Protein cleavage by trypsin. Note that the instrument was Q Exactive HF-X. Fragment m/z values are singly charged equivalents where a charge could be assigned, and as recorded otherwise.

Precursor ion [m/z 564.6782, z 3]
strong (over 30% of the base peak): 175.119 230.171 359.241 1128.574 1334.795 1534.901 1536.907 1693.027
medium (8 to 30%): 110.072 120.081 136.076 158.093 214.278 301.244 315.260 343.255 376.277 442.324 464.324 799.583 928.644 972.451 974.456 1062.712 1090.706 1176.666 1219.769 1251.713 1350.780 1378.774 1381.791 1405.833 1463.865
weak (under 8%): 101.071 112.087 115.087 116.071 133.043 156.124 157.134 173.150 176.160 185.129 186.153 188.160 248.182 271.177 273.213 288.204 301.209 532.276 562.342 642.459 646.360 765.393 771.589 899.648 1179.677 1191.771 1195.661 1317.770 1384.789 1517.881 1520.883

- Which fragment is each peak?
  230.17 → whole tag
175.12 → y1
359.24 → y3
136.08 → Y immonium
343.26 → b1
799.58 → b3
315.26 → a1
158.09 → y1-NH3
1090.71 → b5
442.32 → b2
464.32 → b4 2+
1062.71 → a5
112.09 → R-NH3 immonium
271.18 → y2-NH3
765.39 → y6
288.20 → y2
101.07 → Q immonium
771.59 → a3

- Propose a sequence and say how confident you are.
  [+229.1629]-IVK[+229.1629]QYQDAIR, probability 99%

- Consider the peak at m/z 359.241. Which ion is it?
  m/z 359.241 corresponds to y3, i.e. the last 3 residues (AIR), charge 1+.

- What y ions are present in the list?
  y1, y2, y3 and y6.